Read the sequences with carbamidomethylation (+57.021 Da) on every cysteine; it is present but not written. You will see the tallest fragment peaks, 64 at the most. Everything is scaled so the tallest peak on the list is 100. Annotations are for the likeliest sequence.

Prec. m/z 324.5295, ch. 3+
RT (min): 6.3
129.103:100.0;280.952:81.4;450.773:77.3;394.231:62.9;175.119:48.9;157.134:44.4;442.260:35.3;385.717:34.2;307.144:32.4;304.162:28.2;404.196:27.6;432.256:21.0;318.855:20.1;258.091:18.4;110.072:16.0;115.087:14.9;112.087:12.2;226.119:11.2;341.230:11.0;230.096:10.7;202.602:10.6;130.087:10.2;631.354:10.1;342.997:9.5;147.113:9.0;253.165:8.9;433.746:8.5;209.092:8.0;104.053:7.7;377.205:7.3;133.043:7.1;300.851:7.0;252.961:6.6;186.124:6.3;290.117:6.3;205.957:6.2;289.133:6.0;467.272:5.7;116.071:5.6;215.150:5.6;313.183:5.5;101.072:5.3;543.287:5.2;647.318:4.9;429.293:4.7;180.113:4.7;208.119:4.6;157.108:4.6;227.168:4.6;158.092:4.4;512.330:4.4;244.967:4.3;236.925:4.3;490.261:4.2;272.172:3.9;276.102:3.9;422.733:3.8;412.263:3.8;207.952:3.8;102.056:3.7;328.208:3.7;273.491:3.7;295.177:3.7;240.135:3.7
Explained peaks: {"101.072": "imm Q", "102.056": "imm E", "112.087": "imm R-NH3", "157.108": "y1-H2O", "157.134": "a2", "158.092": "y1-NH3", "175.119": "y1", "208.119": "y3-NH3++", "300.851": "y7+++", "304.162": "y2", "318.855": "precursor-NH3+++", "341.230": "b3", "385.717": "y6-NH3++", "394.231": "y6++", "412.263": "b4", "432.256": "y3", "442.260": "y7-NH3++", "450.773": "y7++", "543.287": "y4-NH3", "631.354": "y5"}
Assignment: AIRAQKER (99%)
Molecular formula: C40H74N16O12
Calculated monoisotopic mass: 970.5672 Da
Error: -0.6 ppm
Matched intensity: 46%
Bonds covered: 7 of 7
Protein match: Outer dense fiber protein 2 (ODF2, Q5BJF6)
Residues: 405-412
Organism: Homo sapiens

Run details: In terms of species, the sample is from Homo sapiens. Experimental condition: material: ejaculated spermatozoa. Enzymatic digestion was performed using trypsin. Peptide fragmentation: HCD.